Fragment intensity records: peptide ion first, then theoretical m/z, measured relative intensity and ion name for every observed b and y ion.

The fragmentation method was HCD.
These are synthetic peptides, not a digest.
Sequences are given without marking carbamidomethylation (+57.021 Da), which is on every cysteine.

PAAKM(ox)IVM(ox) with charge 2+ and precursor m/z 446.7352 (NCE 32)
166.05 ... 1000 "y1+"
169.10 ... 220 "b2+"
240.13 ... 130 "b3+"
258.14 ... 20 "b5++"
265.12 ... 170 "y2+"
314.68 ... 110 "b6++"
364.21 ... 40 "b7++"
368.23 ... 130 "b4+"
515.26 ... 110 "b5+"
525.24 ... 20 "y4+"
628.35 ... 190 "b6+"
653.34 ... 40 "y5+"
724.37 ... 90 "y6+"
727.42 ... 120 "b7+"
795.41 ... 130 "y7+"

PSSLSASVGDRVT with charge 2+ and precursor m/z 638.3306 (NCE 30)
120.07 ... 20 "y1+"
185.09 ... 360 "b2+"
219.13 ... 10 "y2+"
272.12 ... 320 "b3+"
367.20 ... 280 "y7++"
375.24 ... 100 "y3+"
385.21 ... 170 "b4+"
472.24 ... 130 "b5+"
490.26 ... 40 "y4+"
529.27 ... 90 "b11++"
543.28 ... 60 "b6+"
547.28 ... 400 "y5+"
578.80 ... 100 "b12++"
630.31 ... 40 "b7+"
646.35 ... 210 "y6+"
729.38 ... 10 "b8+"
733.38 ... 520 "y7+"
786.40 ... 20 "b9+"
804.42 ... 460 "y8+"
891.45 ... 1000 "y9+"
1004.54 ... 210 "y10+"
1057.53 ... 10 "b11+"
1091.57 ... 280 "y11+"

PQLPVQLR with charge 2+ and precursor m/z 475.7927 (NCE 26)
175.12 ... 20 "y1+"
226.12 ... 700 "b2+"
288.20 ... 10 "y2+"
306.70 ... 30 "y5++"
339.20 ... 380 "b3+"
363.24 ... 20 "y6++"
416.26 ... 20 "y3+"
427.27 ... 20 "y7++"
515.33 ... 20 "y4+"
612.38 ... 1000 "y5+"
725.47 ... 630 "y6+"
853.53 ... 130 "y7+"

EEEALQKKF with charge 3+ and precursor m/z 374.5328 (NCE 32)
166.09 ... 800 "y1+"
259.09 ... 144 "b2+"
275.67 ... 67 "y4++"
294.18 ... 1000 "y2+"
332.21 ... 589 "y5++"
367.73 ... 567 "y6++"
388.14 ... 44 "b3+"
422.28 ... 755 "y3+"
432.25 ... 133 "y7++"
478.76 ... 256 "b8++"
550.33 ... 556 "y4+"
663.42 ... 267 "y5+"
734.46 ... 111 "y6+"

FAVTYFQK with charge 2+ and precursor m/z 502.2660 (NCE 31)
147.11 ... 170 "y1+"
219.11 ... 1000 "b2+"
275.17 ... 230 "y2+"
318.18 ... 60 "b3+"
393.21 ... 20 "y6++"
419.23 ... 20 "b4+"
422.24 ... 380 "y3+"
582.29 ... 20 "b5+"
585.30 ... 320 "y4+"
686.35 ... 700 "y5+"
785.42 ... 660 "y6+"
856.46 ... 280 "y7+"

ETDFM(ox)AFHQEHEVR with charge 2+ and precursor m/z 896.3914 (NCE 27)
175.12 ... 444 "y1+"
274.19 ... 556 "y2+"
346.12 ... 111 "b3+"
403.23 ... 148 "y3+"
493.19 ... 111 "b4+"
540.29 ... 556 "y4+"
576.78 ... 222 "y9++"
650.30 ... 444 "y10++"
669.33 ... 296 "y5+"
723.83 ... 926 "y11++"
781.35 ... 370 "y12++"
797.39 ... 704 "y6+"
831.87 ... 296 "y13++"
858.33 ... 111 "b7+"
934.45 ... 1000 "y7+"
995.39 ... 185 "b8+"
1081.52 ... 629 "y8+"
1123.45 ... 111 "b9+"
1152.55 ... 629 "y9+"
1299.59 ... 148 "y10+"
1518.60 ... 185 "b12+"
1617.66 ... 148 "b13+"

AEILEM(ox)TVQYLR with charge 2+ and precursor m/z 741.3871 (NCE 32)
175.12 ... 340 "y1+"
201.09 ... 1000 "b2+"
288.20 ... 170 "y2+"
314.17 ... 650 "b3+"
427.26 ... 90 "b4+"
451.27 ... 290 "y3+"
463.74 ... 40 "y7++"
556.30 ... 40 "b5+"
579.32 ... 440 "y4+"
584.81 ... 40 "y9++"
641.35 ... 20 "y10++"
678.39 ... 270 "y5+"
703.33 ... 10 "b6+"
779.44 ... 480 "y6+"
804.38 ... 10 "b7+"
903.45 ... 10 "b8+"
926.48 ... 430 "y7+"
1055.52 ... 620 "y8+"
1168.60 ... 390 "y9+"
1281.69 ... 70 "y10+"

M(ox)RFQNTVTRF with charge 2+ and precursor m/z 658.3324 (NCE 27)
166.09 ... 150 "y1+"
304.14 ... 200 "b2+"
322.19 ... 140 "y2+"
397.68 ... 120 "b6++"
423.24 ... 180 "y3+"
447.22 ... 60 "b7++"
451.21 ... 70 "b3+"
497.74 ... 80 "b8++"
522.30 ... 140 "y4+"
575.79 ... 1000 "b9++"
623.35 ... 180 "y5+"
693.31 ... 110 "b5+"
737.39 ... 310 "y6+"
794.36 ... 180 "b6+"
865.45 ... 390 "y7+"
893.43 ... 410 "b7+"
994.48 ... 170 "b8+"
1012.52 ... 610 "y8+"

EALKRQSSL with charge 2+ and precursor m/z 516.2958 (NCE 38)
132.10 ... 250 "y1+"
201.09 ... 500 "b2+"
219.13 ... 250 "y2+"
306.17 ... 20 "y3+"
314.17 ... 20 "b3+"
359.71 ... 270 "y6++"
363.72 ... 40 "b6++"
407.23 ... 100 "b7++"
416.26 ... 300 "y7++"
434.22 ... 10 "y4+"
450.75 ... 510 "b8++"
451.77 ... 320 "y8++"
590.33 ... 670 "y5+"
598.37 ... 70 "b5+"
718.42 ... 1000 "y6+"
726.43 ... 40 "b6+"
813.46 ... 60 "b7+"
831.50 ... 600 "y7+"
900.49 ... 90 "b8+"
902.54 ... 110 "y8+"

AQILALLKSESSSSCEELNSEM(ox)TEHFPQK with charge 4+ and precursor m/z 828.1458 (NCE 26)
147.11 ... 40 "y1+"
200.10 ... 1000 "b2+"
313.19 ... 360 "b3+"
372.22 ... 200 "y3+"
426.27 ... 120 "b4+"
519.29 ... 40 "y4+"
610.39 ... 80 "b6+"
682.30 ... 80 "y11++"
867.89 ... 120 "y14++"
900.73 ... 160 "y23+++"
938.42 ... 200 "y24+++"
947.90 ... 120 "y15++"
962.10 ... 480 "y25+++"
991.42 ... 120 "y16++"
999.80 ... 440 "y26+++"
1034.93 ... 80 "y17++"
1037.49 ... 520 "y27+++"
1230.00 ... 200 "y21++"
1363.59 ... 40 "y11+"